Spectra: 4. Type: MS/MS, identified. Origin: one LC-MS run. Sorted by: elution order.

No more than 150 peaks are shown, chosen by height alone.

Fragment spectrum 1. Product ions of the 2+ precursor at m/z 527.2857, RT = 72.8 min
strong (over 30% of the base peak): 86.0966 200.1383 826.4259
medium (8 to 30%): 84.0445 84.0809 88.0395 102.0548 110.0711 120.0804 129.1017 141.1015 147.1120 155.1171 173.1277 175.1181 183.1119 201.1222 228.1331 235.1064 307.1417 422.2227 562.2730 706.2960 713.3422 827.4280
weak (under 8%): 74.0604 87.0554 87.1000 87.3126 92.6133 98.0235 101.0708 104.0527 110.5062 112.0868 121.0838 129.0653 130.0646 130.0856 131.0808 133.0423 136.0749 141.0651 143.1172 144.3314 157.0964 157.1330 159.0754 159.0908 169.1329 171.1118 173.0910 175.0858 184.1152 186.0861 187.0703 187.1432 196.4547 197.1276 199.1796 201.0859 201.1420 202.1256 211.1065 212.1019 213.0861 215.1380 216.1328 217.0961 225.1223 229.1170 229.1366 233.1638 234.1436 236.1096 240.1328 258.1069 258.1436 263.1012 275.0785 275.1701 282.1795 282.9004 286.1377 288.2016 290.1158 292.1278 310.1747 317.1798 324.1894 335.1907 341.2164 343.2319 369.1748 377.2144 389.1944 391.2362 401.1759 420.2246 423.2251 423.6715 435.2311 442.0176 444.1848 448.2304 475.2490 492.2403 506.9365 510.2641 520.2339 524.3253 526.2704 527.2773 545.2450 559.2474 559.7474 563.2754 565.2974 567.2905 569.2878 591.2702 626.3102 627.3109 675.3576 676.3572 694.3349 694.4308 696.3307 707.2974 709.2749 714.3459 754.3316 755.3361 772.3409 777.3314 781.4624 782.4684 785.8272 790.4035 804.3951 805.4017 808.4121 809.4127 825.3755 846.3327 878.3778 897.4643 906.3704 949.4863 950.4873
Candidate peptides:
1) NILSGFSTSK - 0.90
Assignments: {"147.1120": "y1", "234.1436": "y2", "335.1907": "y3", "422.2227": "y4", "569.2878": "y5", "626.3102": "y6", "713.3422": "y7", "826.4259": "y8", "228.1331": "b2", "341.2164": "b3", "129.1017": "y1-H2O", "130.0856": "y1-NH3", "216.1328": "y2-H2O", "317.1798": "y3-H2O", "808.4121": "y8-H2O", "211.1065": "b2-NH3", "324.1894": "b3-NH3", "87.0554": "a1", "200.1383": "a2", "527.2773": "precursor++", "173.1277": "internal LS-CO", "183.1119": "internal LS-H2O", "201.1222": "internal LS", "217.0961": "internal FS-H2O", "235.1064": "internal FS", "240.1328": "internal LSG-H2O", "258.1436": "internal LSG", "292.1278": "internal SGF", "74.0604": "immonium T", "84.0809": "immonium K-NH3", "86.0966": "immonium L/I", "120.0804": "immonium F", "87.1000": "immonium L/I isotope", "121.0838": "immonium F isotope", "184.1152": "internal LS-H2O isotope", "201.1420": "a2 isotope", "202.1256": "internal LS isotope", "229.1366": "b2 isotope", "236.1096": "internal FS isotope", "423.2251": "y4 isotope", "627.3109": "y6 isotope", "714.3459": "y7 isotope", "809.4127": "y8-H2O isotope", "827.4280": "y8 isotope"}

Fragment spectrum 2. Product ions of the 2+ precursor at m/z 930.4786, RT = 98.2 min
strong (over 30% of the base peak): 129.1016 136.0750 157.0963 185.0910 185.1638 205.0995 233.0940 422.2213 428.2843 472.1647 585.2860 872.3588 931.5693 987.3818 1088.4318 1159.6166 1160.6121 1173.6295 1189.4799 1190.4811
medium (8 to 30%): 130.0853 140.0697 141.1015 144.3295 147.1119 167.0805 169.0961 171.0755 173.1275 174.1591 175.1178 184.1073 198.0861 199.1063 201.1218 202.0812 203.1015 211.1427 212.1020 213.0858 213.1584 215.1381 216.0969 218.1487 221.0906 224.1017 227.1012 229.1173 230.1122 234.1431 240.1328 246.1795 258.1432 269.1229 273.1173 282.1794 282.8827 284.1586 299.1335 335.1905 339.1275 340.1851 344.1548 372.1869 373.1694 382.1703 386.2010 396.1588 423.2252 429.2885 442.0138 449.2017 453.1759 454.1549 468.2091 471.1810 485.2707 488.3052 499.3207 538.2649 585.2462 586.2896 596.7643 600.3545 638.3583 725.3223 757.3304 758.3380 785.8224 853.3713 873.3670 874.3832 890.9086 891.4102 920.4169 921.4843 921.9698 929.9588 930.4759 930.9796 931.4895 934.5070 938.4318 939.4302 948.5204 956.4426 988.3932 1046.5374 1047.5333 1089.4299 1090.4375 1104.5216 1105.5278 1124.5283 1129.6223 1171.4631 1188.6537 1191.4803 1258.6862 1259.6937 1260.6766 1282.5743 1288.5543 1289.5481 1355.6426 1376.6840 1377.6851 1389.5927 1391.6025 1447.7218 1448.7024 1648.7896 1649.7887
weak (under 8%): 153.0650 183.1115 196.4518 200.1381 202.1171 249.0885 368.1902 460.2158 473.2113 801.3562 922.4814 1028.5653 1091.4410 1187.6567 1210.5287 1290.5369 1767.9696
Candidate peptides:
1) QTGSDIVLSDEQVELVK - 0.90
Assignments: {"147.1119": "y1", "246.1795": "y2", "488.3052": "y4", "1046.5374": "y9", "1159.6166": "y10", "1258.6862": "y11", "230.1122": "b2", "129.1016": "y1-H2O", "130.0853": "y1-NH3", "212.1020": "b2-H2O", "213.0858": "b2-NH3", "269.1229": "b3-H2O", "471.1810": "b5-H2O", "472.1647": "b5-NH3", "585.2462": "b6-NH3", "202.1171": "a2", "921.9698": "precursor-NH3++", "930.4759": "precursor++", "930.9796": "precursor++ isotope", "931.4895": "precursor++ 2nd isotope", "1047.5333": "y9 isotope", "1160.6121": "y10 isotope", "1259.6937": "y11 isotope"}

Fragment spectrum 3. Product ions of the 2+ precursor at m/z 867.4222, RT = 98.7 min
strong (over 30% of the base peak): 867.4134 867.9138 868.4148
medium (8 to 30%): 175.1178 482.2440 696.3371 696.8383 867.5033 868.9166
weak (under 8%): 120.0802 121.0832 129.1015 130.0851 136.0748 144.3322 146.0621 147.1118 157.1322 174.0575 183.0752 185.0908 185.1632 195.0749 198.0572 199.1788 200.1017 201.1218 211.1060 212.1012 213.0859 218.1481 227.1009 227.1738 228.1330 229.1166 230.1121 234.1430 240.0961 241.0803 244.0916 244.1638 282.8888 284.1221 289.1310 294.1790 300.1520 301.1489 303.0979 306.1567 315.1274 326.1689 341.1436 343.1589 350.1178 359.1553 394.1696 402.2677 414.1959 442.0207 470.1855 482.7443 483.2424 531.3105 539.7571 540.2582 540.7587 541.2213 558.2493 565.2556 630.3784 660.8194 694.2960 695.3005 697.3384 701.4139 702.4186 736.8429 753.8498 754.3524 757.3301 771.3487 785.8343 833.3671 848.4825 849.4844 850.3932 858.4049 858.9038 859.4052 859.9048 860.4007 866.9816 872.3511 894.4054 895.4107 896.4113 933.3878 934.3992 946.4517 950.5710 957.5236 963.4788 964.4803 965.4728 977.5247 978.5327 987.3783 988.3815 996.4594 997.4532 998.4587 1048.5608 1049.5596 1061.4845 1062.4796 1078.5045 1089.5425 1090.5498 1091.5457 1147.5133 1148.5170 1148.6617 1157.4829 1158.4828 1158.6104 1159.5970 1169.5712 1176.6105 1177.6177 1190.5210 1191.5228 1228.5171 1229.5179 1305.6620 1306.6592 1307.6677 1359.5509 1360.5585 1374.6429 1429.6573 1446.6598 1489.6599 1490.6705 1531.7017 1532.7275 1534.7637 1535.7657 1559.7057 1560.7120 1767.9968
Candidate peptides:
1) VQDALEDLREMQMR - 0.99
Assignments: {"175.1178": "y1", "306.1567": "y2", "565.2556": "y4", "694.2960": "y5", "850.3932": "y6", "963.4788": "y7", "482.2440": "y7++", "1078.5045": "y8", "539.7571": "y8++", "660.8194": "y10++", "696.3371": "y11++", "753.8498": "y12++", "228.1330": "b2", "343.1589": "b3", "414.1959": "b4", "771.3487": "b7", "1169.5712": "b10", "1559.7057": "b13", "289.1310": "y2-NH3", "833.3671": "y6-NH3", "946.4517": "y7-NH3", "1061.4845": "y8-NH3", "1190.5210": "y9-NH3", "1374.6429": "y11-NH3", "1489.6599": "y12-NH3", "211.1060": "b2-NH3", "858.4049": "precursor-H2O++", "858.9038": "precursor-NH3++", "867.4134": "precursor++", "300.1520": "internal DAL", "315.1274": "internal QDA", "482.7443": "y7++ isotope", "483.2424": "y7++ 2nd isotope", "695.3005": "y5 isotope", "696.8383": "y11++ isotope", "697.3384": "y11++ 2nd isotope", "754.3524": "y12++ isotope", "859.4052": "precursor-NH3++ isotope", "859.9048": "precursor-NH3++ 2nd isotope", "860.4007": "precursor-NH3++ 3rd isotope", "867.9138": "precursor++ isotope", "868.4148": "precursor++ 2nd isotope", "868.9166": "precursor++ 3rd isotope", "964.4803": "y7 isotope", "1062.4796": "y8-NH3 isotope", "1191.5228": "y9-NH3 isotope", "1490.6705": "y12-NH3 isotope", "1560.7120": "b13 isotope"}
Looks chimeric with: AQTQEQAEFAVEALAK, charge 2, m/z 867.44; its peaks: y1 147.1118, b2 200.1017, y2 218.1481, b3 301.1489, y4 402.2677, y5 531.3105, b5 558.2493, y6 630.3784, y7 701.4139, y8 848.4825, y9 977.5247, y10 1048.5608, y11 1176.6105, y12 1305.6620, y14 1534.7637

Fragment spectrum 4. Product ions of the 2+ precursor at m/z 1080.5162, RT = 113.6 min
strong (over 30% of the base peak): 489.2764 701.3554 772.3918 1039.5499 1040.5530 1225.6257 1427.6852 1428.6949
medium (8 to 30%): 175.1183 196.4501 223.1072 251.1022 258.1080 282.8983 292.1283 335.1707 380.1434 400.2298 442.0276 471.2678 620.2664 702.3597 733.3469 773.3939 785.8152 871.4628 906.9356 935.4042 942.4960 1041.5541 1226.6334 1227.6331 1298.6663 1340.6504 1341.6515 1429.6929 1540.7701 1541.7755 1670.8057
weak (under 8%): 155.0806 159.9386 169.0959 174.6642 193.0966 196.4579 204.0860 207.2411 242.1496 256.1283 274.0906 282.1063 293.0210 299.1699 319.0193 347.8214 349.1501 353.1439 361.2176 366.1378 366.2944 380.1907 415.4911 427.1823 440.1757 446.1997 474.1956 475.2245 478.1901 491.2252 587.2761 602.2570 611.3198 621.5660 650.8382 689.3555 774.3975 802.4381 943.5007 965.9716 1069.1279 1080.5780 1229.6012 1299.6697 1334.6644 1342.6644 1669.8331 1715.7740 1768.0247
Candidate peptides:
1) AAGYQELSDWPAVAPDQSVR - 0.99
Assignments: {"175.1183": "y1", "361.2176": "y3", "489.2764": "y4", "701.3554": "y6", "772.3918": "y7", "871.4628": "y8", "942.4960": "y9", "1039.5499": "y10", "1225.6257": "y11", "1340.6504": "y12", "1427.6852": "y13", "1540.7701": "y14", "491.2252": "b5", "620.2664": "b6", "733.3469": "b7", "935.4042": "b9", "471.2678": "y4-H2O", "587.2761": "y5-NH3", "474.1956": "b5-NH3", "602.2570": "b6-H2O", "169.0959": "internal PA", "242.1496": "internal AVA", "258.1080": "internal QE", "292.1283": "internal YQ", "349.1501": "internal GYQ", "478.1901": "internal GYQE", "702.3597": "y6 isotope", "773.3939": "y7 isotope", "774.3975": "y7 2nd isotope", "943.5007": "y9 isotope", "1040.5530": "y10 isotope", "1041.5541": "y10 2nd isotope", "1226.6334": "y11 isotope", "1227.6331": "y11 2nd isotope", "1341.6515": "y12 isotope", "1342.6644": "y12 2nd isotope", "1428.6949": "y13 isotope", "1429.6929": "y13 2nd isotope", "1541.7755": "y14 isotope"}

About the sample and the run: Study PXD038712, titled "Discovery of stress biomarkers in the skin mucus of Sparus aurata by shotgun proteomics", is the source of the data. Sampled organism(s): Sparus aurata. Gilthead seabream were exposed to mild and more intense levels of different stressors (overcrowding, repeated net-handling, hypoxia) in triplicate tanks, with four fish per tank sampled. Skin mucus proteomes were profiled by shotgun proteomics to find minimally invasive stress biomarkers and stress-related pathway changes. Recorded for this sample: material: skin mucus; treatment: hypoxia. The protease here was trypsin. Recorded on Q Exactive.